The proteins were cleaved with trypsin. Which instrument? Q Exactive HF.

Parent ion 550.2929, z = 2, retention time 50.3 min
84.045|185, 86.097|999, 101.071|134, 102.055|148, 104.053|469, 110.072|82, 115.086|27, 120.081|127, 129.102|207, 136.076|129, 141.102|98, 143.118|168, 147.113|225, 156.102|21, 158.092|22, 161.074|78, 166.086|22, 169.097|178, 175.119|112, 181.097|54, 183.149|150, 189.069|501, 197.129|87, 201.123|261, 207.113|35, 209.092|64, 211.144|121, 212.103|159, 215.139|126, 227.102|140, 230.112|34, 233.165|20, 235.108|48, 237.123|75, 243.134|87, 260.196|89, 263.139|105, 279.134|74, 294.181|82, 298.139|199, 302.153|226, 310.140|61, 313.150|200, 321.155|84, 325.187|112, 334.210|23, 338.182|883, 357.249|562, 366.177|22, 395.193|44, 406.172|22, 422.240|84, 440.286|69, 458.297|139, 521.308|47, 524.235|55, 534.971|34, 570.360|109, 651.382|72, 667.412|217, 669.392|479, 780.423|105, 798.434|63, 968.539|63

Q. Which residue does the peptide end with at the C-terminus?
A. Lysine, i.e. K.

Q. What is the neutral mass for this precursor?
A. Mass (neutral) 1098.571 Da, computed as (m/z − 1.00728) × 2.

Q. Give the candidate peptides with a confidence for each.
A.
- MGLEPNTPLK (prob. 99%)

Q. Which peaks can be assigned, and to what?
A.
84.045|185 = E-H2O immonium, 86.097|999 = L/I immonium, 101.071|134 = n/a, 102.055|148 = E immonium, 104.053|469 = M immonium, 110.072|82 = n/a, 115.086|27 = n/a, 120.081|127 = n/a, 129.102|207 = y1-H2O, 136.076|129 = n/a, 141.102|98 = n/a, 143.118|168 = n/a, 147.113|225 = y1, 156.102|21 = n/a, 158.092|22 = n/a, 161.074|78 = a2, 166.086|22 = n/a, 169.097|178 = n/a, 175.119|112 = n/a, 181.097|54 = n/a, 183.149|150 = int. PL-CO, 189.069|501 = b2, 197.129|87 = n/a, 201.123|261 = n/a, 207.113|35 = n/a, 209.092|64 = int. EP-H2O, 211.144|121 = int. PL, 212.103|159 = int. PN, 215.139|126 = int. LE-CO, 227.102|140 = int. EP, 230.112|34 = n/a, 233.165|20 = n/a, 235.108|48 = n/a, 237.123|75 = n/a, 243.134|87 = int. LE, 260.196|89 = y2, 263.139|105 = n/a, 279.134|74 = n/a, 294.181|82 = n/a, 298.139|199 = n/a, 302.153|226 = b3, 310.140|61 = n/a, 313.150|200 = int. PNT, 321.155|84 = n/a, 325.187|112 = n/a, 334.210|23 = n/a, 338.182|883 = n/a, 357.249|562 = y3, 366.177|22 = n/a, 395.193|44 = n/a, 406.172|22 = n/a, 422.240|84 = n/a, 440.286|69 = y4-H2O, 458.297|139 = y4, 521.308|47 = n/a, 524.235|55 = n/a, 534.971|34 = n/a, 570.360|109 = n/a, 651.382|72 = y6-H2O, 667.412|217 = n/a, 669.392|479 = y6, 780.423|105 = y7-H2O, 798.434|63 = y7, 968.539|63 = y9